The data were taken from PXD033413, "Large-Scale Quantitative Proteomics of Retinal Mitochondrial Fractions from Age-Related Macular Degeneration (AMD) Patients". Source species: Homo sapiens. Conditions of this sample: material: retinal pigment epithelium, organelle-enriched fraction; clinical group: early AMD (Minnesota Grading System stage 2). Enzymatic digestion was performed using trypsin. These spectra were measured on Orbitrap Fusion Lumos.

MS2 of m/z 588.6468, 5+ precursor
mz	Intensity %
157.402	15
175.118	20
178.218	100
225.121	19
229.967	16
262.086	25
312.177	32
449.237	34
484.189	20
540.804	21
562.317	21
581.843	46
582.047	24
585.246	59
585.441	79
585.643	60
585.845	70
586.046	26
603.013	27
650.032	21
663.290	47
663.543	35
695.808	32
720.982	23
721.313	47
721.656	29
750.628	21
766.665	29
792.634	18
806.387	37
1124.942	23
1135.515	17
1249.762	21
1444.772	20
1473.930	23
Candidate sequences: {"C(cam)ESHQHGSEEREEGSHEQDELHHR": "fairly confident"}
Mods: carbamidomethylation on C1 | Calculated mass: 2938.2033 Da | Precursor mass error: -1.9 ppm | Explained intensity: 50% | Protein: S-adenosyl-L-methionine-dependent tRNA 4-demethylwyosine synthase TYW1 (TYW1, Q9NV66) | Position in protein: 261-284 | Protein's organism: Homo sapiens | Precursor neutral mass: 2938.198 Da | Order taken from the database: C1-Q5, G7-Q18
Matched peaks: 175.118 y1+, 312.177 y2+, 449.237 y3+, 225.121 y3++, 562.317 y4+, 806.387 y6+, 720.982 y18+++, 766.665 y19+++, 1124.942 b19++, 262.086 a2+, 585.246 precursor-NH3^5, 585.441 precursor-NH3^5 iso1, 585.643 precursor-NH3^5 iso2, 585.845 precursor-NH3^5 iso3, 721.313 y18+++ iso1